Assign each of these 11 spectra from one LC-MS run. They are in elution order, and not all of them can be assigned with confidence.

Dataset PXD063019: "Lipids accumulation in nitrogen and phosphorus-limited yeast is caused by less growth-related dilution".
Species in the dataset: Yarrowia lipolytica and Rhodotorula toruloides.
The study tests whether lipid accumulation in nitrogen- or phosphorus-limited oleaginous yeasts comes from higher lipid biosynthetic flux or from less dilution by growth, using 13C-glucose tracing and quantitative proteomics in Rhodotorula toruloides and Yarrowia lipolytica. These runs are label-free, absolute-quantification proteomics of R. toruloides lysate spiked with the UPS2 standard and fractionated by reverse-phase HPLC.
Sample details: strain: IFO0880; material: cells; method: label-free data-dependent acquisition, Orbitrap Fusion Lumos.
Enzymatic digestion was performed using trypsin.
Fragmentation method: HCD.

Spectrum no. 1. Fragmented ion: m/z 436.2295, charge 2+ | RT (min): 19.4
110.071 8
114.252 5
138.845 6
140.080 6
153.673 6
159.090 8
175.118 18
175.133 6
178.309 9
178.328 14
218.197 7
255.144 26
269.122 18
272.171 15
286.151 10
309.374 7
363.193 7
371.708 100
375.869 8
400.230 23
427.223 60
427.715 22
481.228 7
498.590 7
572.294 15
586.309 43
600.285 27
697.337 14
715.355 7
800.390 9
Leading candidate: ERWGAPR
Reliability: 0.85
Elemental formula: C38H58N14O10
Ions assigned: 175.118 (y1); 272.171 (y2); 400.230 (y4); 586.309 (y5); 371.708 (y6++); 286.151 (b2); 600.285 (b5); 697.337 (b6); 255.144 (y2-NH3); 363.193 (y6-NH3++); 269.122 (b2-NH3); 572.294 (a5); 427.223 (precursor-H2O++); 427.715 (precursor-NH3++); 159.090 (Imm-W)

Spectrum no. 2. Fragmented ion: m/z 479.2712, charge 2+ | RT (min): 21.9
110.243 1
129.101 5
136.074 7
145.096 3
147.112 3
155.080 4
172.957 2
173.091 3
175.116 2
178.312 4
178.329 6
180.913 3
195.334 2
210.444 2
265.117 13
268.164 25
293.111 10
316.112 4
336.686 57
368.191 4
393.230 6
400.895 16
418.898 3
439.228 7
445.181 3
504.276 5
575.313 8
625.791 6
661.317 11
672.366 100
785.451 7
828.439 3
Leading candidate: ATIPAAQASK
Reliability: 0.90
Elemental formula: C41H72N12O14
Ions assigned: 147.112 (y1); 504.276 (y5); 575.313 (y6); 672.366 (y7); 336.686 (y7++); 785.451 (y8); 393.230 (y8++); 173.091 (b2); 129.101 (y1-H2O); 155.080 (b2-H2O); 268.164 (b3-H2O); 145.096 (a2); 368.191 (internal-PAAQ); 439.228 (internal-PAAQA)

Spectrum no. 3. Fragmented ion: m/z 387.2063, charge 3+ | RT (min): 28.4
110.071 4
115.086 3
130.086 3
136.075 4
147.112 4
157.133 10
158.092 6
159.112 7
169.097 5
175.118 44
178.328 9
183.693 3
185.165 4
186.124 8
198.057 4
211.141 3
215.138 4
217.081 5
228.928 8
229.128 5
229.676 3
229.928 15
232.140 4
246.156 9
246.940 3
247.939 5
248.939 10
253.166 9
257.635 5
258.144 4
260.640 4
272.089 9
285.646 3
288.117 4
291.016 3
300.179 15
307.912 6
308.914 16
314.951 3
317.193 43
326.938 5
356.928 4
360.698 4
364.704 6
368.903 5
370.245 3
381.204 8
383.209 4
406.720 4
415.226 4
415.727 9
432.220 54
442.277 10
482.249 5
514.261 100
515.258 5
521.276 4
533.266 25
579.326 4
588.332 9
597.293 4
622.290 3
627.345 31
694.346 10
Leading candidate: LREDITDAAR
Reliability: 0.98
Elemental formula: C47H82N16O18
Ions assigned: 175.118 (y1); 246.156 (y2); 317.193 (y3); 432.220 (y4); 533.266 (y5); 514.261 (b4); 257.635 (b4++); 627.345 (b5); 364.704 (b6++); 158.092 (y1-NH3); 229.128 (y2-NH3); 515.258 (y5-H2O); 253.166 (b2-NH3); 381.204 (precursor-H2O+++); 215.138 (internal-IT); 217.081 (internal-TD); 288.117 (internal-TDA)

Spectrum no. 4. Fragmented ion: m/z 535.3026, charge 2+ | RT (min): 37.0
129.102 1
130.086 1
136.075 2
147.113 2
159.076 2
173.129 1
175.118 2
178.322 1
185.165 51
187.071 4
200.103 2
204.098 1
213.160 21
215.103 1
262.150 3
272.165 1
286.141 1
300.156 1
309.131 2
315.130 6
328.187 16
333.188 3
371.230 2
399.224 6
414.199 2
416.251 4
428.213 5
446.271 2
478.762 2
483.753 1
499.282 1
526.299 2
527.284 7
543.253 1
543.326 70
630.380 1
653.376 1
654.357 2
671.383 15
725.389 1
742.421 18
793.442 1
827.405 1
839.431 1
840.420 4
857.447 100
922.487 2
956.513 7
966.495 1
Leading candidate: LVDAQPLASR
Reliability: 0.90
Alternatives: LVDAQPLTGR [0.05]
Different peptides fit this precursor.
Elemental formula: C46H80N14O15
Ions assigned (first sequence): 175.118 (y1); 262.150 (y2); 333.188 (y3); 446.271 (y4); 543.326 (y5); 272.165 (y5++); 671.383 (y6); 742.421 (y7); 857.447 (y8); 956.513 (y9); 478.762 (y9++); 213.160 (b2); 328.187 (b3); 399.224 (b4); 527.284 (b5); 653.376 (y6-H2O); 654.357 (y6-NH3); 725.389 (y7-NH3); 839.431 (y8-H2O); 840.420 (y8-NH3); 185.165 (a2); 371.230 (a4); 526.299 (precursor-H2O++); 159.076 (internal-AS); 187.071 (internal-DA); 200.103 (internal-AQ); 215.103 (internal-VD); 286.141 (internal-VDA); 315.130 (internal-DAQ); 414.199 (internal-VDAQ)

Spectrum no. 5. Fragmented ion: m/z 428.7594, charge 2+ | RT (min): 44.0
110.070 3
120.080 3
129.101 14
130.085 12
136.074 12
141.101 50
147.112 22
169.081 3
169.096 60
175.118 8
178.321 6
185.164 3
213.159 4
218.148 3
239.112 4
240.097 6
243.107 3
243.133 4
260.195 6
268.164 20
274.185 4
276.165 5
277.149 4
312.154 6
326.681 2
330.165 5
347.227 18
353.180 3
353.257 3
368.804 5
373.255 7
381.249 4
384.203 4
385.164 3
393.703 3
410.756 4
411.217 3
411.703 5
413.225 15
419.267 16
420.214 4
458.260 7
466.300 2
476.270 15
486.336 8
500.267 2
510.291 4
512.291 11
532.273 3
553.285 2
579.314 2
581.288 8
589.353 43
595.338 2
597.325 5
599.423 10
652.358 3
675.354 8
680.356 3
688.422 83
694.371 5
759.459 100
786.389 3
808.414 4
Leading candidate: PAVLESLK
Reliability: 0.90
Elemental formula: C39H69N9O12
Ions assigned: 147.112 (y1); 260.195 (y2); 347.227 (y3); 476.270 (y4); 589.353 (y5); 688.422 (y6); 759.459 (y7); 169.096 (b2); 268.164 (b3); 381.249 (b4); 510.291 (b5); 597.325 (b6); 129.101 (y1-H2O); 130.085 (y1-NH3); 458.260 (y4-H2O); 579.314 (b6-H2O); 141.101 (a2); 185.164 (internal-VL-CO); 213.159 (internal-VL); 243.133 (internal-LE); 312.154 (internal-LES-H2O); 330.165 (internal-LES)
Probable second peptide in the scan: VC[Nethylmaleimide]RPVLNQYVHTR [z=4] - 175.118 (y1); 276.165 (y2); 413.225 (y3); 512.291 (y4); 581.288 (b4); 675.354 (y5); 680.356 (b5)

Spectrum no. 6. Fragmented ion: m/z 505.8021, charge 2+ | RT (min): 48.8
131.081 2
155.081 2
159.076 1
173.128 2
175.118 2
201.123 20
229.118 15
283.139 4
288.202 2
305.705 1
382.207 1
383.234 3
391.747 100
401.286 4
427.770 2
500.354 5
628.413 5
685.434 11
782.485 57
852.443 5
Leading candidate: VEPGQVLLR
Reliability: 0.99
Elemental formula: C45H79N13O13
Ions assigned: 175.118 (y1); 288.202 (y2); 401.286 (y3); 500.354 (y4); 628.413 (y5); 685.434 (y6); 782.485 (y7); 391.747 (y7++); 229.118 (b2); 383.234 (y7-NH3++); 201.123 (a2); 155.081 (internal-PG); 283.139 (internal-PGQ); 382.207 (internal-PGQV)

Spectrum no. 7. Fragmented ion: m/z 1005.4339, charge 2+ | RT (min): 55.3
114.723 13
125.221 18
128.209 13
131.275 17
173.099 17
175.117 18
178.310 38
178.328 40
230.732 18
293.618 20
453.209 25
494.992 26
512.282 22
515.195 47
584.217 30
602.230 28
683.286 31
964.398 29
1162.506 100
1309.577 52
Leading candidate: C[Nethylmaleimide]TNASVFPTHSTADYDR
Reliability: 0.90
Elemental formula: C85H124N24O31S
Ions assigned: 175.117 (y1); 453.209 (y3); 964.398 (y8); 1162.506 (y10); 1309.577 (y11); 515.195 (b4); 602.230 (b5); 584.217 (b5-H2O); 683.286 (b6-H2O)

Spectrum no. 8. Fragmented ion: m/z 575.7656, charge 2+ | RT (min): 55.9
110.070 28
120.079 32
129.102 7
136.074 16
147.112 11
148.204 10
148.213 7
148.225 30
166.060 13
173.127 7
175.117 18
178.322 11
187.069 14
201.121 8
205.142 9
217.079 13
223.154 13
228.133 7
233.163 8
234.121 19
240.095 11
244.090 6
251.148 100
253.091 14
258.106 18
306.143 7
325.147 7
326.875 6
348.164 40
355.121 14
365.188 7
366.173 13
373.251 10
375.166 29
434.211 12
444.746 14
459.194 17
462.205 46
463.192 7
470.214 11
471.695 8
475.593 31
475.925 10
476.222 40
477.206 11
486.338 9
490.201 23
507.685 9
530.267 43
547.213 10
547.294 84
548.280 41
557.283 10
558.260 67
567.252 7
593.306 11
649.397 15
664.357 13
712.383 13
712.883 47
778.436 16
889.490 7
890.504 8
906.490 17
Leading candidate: no peptide assigned

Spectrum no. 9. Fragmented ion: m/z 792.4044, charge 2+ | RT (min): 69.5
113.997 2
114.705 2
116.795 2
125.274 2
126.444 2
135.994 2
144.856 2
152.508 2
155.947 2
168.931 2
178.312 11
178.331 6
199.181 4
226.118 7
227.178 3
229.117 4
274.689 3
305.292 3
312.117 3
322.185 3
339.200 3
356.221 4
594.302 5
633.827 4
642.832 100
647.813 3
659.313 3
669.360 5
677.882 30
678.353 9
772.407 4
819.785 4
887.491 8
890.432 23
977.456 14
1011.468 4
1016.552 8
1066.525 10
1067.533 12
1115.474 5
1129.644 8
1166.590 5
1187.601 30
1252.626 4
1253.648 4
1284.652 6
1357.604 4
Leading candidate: LDAPPLSPDQFEVR
Reliability: 0.90
Elemental formula: C71H110N18O23
Ions assigned: 678.353 (y5); 890.432 (y7); 977.456 (y8); 1187.601 (y10); 594.302 (y10++); 1284.652 (y11); 642.832 (y11++); 229.117 (b2); 633.827 (y11-H2O++)

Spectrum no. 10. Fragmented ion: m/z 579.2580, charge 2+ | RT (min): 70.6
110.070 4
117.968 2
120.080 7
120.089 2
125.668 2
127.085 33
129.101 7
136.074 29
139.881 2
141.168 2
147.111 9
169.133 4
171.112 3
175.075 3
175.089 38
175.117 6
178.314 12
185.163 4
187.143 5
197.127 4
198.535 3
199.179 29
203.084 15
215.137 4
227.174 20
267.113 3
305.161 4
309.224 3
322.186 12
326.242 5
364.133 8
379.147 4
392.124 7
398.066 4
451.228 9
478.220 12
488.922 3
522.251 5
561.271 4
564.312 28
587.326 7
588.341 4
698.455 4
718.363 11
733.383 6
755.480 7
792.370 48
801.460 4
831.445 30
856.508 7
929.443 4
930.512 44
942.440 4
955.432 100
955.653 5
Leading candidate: AMYC[Nethylmaleimide]LEFR
Reliability: 0.98
Elemental formula: C52H76N12O14S2
Ions assigned: 175.117 (y1); 322.186 (y2); 451.228 (y3); 564.312 (y4); 792.370 (y5); 955.432 (y6); 478.220 (y6++); 203.084 (b2); 305.161 (y2-NH3); 175.089 (a2); 364.133 (internal-YC[Nethylmaleimide]-CO); 392.124 (internal-YC[Nethylmaleimide]); 120.080 (Imm-F); 136.074 (Imm-Y)

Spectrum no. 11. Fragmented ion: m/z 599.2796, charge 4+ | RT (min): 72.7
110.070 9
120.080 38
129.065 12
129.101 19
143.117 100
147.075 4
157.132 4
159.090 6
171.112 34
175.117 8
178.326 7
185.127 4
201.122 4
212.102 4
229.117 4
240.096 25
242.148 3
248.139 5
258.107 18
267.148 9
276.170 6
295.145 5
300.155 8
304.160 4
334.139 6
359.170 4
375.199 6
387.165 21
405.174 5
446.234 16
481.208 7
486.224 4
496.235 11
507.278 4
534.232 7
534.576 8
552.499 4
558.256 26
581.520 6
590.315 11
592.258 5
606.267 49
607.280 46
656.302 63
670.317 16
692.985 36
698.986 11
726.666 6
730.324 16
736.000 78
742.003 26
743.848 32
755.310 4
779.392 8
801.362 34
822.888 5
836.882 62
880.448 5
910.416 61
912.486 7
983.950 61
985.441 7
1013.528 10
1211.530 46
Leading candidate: not identified